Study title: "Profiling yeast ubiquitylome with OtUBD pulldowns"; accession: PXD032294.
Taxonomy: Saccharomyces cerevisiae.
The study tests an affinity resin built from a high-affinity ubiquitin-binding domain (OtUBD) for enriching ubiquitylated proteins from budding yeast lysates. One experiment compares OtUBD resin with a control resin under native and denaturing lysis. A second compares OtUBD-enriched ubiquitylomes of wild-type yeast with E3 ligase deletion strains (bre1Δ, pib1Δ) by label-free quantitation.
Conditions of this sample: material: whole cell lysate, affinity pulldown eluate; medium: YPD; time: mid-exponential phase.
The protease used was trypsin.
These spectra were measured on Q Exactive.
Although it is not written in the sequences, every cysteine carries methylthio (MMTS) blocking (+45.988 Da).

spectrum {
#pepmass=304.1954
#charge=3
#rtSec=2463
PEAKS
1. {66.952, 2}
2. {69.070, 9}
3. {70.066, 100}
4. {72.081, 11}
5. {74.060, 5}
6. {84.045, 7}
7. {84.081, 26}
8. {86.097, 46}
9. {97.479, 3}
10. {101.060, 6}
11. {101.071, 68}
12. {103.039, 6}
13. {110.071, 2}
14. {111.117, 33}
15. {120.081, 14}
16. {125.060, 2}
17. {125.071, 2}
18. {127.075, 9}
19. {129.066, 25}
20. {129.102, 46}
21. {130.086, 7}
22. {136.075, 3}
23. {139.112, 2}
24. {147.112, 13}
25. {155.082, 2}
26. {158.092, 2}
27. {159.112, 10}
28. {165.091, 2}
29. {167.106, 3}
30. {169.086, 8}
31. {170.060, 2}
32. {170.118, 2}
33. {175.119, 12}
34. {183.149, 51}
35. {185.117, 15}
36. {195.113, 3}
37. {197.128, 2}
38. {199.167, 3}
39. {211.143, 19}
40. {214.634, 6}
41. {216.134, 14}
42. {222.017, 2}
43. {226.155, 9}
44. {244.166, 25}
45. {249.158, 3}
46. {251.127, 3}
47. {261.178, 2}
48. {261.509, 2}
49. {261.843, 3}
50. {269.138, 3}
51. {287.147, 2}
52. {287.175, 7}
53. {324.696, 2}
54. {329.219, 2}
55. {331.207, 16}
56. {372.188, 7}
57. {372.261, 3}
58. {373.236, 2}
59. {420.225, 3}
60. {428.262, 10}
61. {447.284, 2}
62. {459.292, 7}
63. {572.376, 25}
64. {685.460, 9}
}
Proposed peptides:
* GAPIISKPK (confidence 99%)
Mods: none
Formula: C42H75N11O11
Precursor error: -0.4 ppm
Source protein: Ribose-phosphate pyrophosphokinase 5 (PRS5, Q12265)
Residues: 108-116
Taxon: Saccharomyces cerevisiae
Precursor neutral mass: 909.564 Da
Residues the ladder does not order: G1-A2
Labelled peaks: 147.11 y1, 74.06 y1(2+), 244.17 y2, 372.26 y3, 459.29 y4, 572.38 y5, 685.46 y6, 261.51 y7(3+), 129.07 b2, 129.10 y1-H2O, 130.09 y1-NH3, 226.16 y2-H2O, 101.07 a2, 183.15 internal PI-CO, 211.14 internal PI, 216.13 internal SK, 329.22 internal ISK, 70.07 imm. P, 84.08 imm. K-NH3, 86.10 imm. L/I